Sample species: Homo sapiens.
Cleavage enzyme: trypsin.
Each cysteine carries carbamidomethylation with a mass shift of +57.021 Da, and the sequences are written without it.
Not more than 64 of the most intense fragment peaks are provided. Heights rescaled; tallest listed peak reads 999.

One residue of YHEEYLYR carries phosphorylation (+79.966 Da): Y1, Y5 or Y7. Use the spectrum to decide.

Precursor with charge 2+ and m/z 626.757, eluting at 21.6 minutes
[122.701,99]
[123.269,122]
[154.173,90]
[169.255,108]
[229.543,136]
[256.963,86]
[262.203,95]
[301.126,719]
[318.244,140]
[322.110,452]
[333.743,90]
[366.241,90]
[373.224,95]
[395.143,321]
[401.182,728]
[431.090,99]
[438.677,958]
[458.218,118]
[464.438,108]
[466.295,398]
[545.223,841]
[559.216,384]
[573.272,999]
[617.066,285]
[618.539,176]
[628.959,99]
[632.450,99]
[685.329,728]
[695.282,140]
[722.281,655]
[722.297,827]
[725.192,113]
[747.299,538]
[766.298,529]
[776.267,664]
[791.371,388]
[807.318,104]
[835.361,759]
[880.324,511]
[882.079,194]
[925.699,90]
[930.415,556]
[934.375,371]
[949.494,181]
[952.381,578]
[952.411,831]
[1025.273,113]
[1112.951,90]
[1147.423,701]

Modification at Y7 explains b5 at 722.281 and b6 at 835.361; modification at Y5 does not. On the basis of b2 at 301.126, y7(2+) at 545.223 and b6 at 835.361, the site that fits is Y7, not Y1. The site is Y7, and the peptide is written YHEEYLY(ph)R.

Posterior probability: 95%
Fragment ions:
952.381  y6
545.223  y7(2+)
301.126  b2
559.216  b4
722.281  b5
835.361  b6
934.375  y6-18